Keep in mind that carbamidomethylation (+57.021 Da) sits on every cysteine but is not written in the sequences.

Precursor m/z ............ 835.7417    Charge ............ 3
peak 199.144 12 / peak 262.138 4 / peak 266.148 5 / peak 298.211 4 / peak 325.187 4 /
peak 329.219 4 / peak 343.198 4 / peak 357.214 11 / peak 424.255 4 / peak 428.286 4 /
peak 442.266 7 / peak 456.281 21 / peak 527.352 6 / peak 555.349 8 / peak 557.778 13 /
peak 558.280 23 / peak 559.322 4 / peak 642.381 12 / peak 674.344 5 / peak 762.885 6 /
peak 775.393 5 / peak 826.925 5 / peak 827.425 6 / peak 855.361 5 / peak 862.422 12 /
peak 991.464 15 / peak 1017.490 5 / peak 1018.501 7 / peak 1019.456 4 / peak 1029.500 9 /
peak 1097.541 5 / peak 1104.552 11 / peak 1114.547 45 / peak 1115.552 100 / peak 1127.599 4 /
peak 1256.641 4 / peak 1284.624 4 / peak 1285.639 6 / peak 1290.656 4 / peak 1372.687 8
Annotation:
  559.322 y5
  674.344 y6
  775.393 y7
  862.422 y8
  991.464 y9
  1104.552 y10
  1290.656 y12
  1115.552 y22++
  1019.456 b11
  1372.687 y13-NH3
  266.148 int(PAP)
ID: SSTSQTASTPAPVSVIESTDAIEAR
Certainty: probable
Observed mass: 2504.203 Da
Probably mixed in: VVVSGLPPSGSWQDLK, 2+, precursor 834.95. Ions: b2 199.144, b3 298.211, b5 442.266, b6 555.349, y9 1017.490, y10 1114.547

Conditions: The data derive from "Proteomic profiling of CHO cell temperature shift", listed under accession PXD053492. Sample source (organism): Cricetulus griseus. Experimental condition: strain: CHO-K1 (monoclonal antibody producing); material: cells; medium: SFM-II; treatment: temperature shift to 31 °C. For digestion, trypsin was used. The instrument in this experiment was Orbitrap Eclipse; ions were fragmented by HCD.